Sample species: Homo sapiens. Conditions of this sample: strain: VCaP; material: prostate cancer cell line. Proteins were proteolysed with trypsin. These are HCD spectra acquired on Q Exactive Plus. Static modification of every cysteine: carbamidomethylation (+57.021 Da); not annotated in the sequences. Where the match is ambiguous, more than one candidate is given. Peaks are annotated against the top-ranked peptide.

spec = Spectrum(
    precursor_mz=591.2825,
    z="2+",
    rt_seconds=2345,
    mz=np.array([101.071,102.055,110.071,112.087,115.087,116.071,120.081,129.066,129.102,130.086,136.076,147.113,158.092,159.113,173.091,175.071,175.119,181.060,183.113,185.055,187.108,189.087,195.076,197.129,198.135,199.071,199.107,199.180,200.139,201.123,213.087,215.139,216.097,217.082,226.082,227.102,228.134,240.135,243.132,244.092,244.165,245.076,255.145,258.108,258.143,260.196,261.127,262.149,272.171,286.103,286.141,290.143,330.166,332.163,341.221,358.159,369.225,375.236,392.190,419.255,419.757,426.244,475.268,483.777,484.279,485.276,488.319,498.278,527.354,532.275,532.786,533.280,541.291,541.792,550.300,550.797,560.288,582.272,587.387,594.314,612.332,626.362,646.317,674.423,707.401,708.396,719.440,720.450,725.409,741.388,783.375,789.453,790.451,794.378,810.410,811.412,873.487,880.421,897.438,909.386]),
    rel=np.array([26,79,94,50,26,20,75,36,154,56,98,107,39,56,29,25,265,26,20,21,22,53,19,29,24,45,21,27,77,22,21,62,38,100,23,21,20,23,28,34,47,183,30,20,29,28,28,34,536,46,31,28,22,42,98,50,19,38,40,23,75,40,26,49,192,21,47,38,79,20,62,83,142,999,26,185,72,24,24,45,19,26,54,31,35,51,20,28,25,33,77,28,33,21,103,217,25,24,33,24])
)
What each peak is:
ion	m/z
imm(Q)	101.071
imm(E)	102.055
imm(H)	110.071
imm(R-NH3)	112.087
y1-NH3	158.092
y1	175.119
a2	258.108
b2	286.103
y2	290.143
y6 2+	392.190
y4	532.275
precursor-H2O 2+	582.272
y5	646.317
y6	783.375
Plausible peptides: {"[Formyl]-EQIHNLEDR": "doubtful, 35%"}
Neutral mass: 1180.550 Da